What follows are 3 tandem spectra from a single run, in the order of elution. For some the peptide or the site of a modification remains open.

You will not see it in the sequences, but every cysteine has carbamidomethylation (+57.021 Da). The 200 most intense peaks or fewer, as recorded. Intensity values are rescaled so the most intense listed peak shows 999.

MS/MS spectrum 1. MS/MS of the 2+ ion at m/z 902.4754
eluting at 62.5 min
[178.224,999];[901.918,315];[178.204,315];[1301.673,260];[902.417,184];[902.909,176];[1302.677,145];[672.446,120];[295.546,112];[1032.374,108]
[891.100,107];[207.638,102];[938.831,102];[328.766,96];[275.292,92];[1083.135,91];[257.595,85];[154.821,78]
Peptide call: VFANAPDSACVIGLK[GG]K
Reliability: low, 55%
Not ruled out: VFANAPDSACVIGLKK[GG] (very low, 5%)
Annotated peaks, assuming the first: [(672.446, "y5"), (1301.673, "y11"), (1302.677, "y11 isotope")]

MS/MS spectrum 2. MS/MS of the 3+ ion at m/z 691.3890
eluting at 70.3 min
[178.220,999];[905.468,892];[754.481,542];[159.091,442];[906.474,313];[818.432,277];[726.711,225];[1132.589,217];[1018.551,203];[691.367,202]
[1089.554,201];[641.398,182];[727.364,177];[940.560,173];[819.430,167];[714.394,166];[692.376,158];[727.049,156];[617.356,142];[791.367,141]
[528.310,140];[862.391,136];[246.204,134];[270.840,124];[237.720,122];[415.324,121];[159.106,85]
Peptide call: KQITGLLWNLSSNDK[GG]LK
Reliability: fairly high, 95%
Not ruled out: none found
Cleavages seen: 8 of 16; From protein: Isoform 1 of Plakophilin-2 (PKP2, Q99959-2)
Annotated peaks: [(159.091, "W immonium"), (528.310, "b5"), (617.356, "y4"), (641.398, "b6"), (754.481, "b7"), (818.432, "y6"), (819.430, "y6 isotope"), (905.468, "y7"), (906.474, "y7 isotope"), (940.560, "b8"), (1018.551, "y8"), (1132.589, "y9")]

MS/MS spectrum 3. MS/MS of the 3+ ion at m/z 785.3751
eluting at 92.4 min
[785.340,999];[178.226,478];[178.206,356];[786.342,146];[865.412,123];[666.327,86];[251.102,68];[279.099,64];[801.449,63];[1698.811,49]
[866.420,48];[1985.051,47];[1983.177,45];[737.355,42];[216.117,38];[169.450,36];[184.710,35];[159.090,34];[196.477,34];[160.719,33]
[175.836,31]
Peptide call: DYITYWK[GG]EYIQAGYSSPR
Reliability: fairly high, 90%
Not ruled out: none found
Cleavages seen: 5 of 17; From protein: 2-oxoglutarate and iron-dependent oxygenase JMJD4 (JMJD4, Q9H9V9)
Annotated peaks: [(159.090, "W immonium"), (251.102, "a2"), (279.099, "b2"), (666.327, "y6"), (737.355, "y7"), (865.412, "y8"), (866.420, "y8 isotope"), (1698.811, "y13")]

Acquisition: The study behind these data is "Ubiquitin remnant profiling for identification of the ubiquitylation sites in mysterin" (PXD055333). The analysed material came from Homo sapiens. Recorded for this sample: strain: HEK293T; material: cells; extract: K-ε-GG ubiquitin remnant peptide enrichment. Peptides were generated by digestion with trypsin. MS2 spectra: HCD, acquired on Orbitrap Fusion Lumos.